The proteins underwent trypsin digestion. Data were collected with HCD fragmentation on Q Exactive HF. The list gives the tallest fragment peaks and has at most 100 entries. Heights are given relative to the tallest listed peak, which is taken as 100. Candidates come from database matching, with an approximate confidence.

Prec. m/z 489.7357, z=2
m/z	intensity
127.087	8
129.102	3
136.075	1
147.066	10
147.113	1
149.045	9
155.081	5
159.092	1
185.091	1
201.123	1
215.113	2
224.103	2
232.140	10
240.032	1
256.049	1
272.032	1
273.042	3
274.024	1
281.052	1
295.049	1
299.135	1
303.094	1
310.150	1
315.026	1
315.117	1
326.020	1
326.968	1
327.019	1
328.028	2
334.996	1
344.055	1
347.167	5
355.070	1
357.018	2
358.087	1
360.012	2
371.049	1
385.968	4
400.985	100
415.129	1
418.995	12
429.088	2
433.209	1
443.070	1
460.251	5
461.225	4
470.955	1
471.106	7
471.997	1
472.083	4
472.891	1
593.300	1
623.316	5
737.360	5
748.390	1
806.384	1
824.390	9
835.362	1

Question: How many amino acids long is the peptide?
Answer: Number of residues: 9.

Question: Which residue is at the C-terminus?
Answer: It is arginine (R).

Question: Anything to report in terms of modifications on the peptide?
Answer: Yes, the peptide is modified: deamidation on N7.

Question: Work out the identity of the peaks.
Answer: a2 at 127.087 | imm(Y) at 136.075 | b2 at 155.081 | y2-NH3 at 215.113 | b3-H2O at 224.103 | y2 at 232.140 | PSN internal at 299.135 | y3 at 347.167 | y4 at 460.251 | y8 2+ at 461.225 | y5 at 623.316 | y6 at 737.360 | y7-H2O at 806.384 | y7 at 824.390

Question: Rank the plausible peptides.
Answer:
  GPSNYLN[Deamidated]GR (confident)

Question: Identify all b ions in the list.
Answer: b2.

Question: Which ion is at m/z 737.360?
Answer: The signal at m/z 737.360 corresponds to y6, namely the last 6 residues (NYLNGR), charge 1+.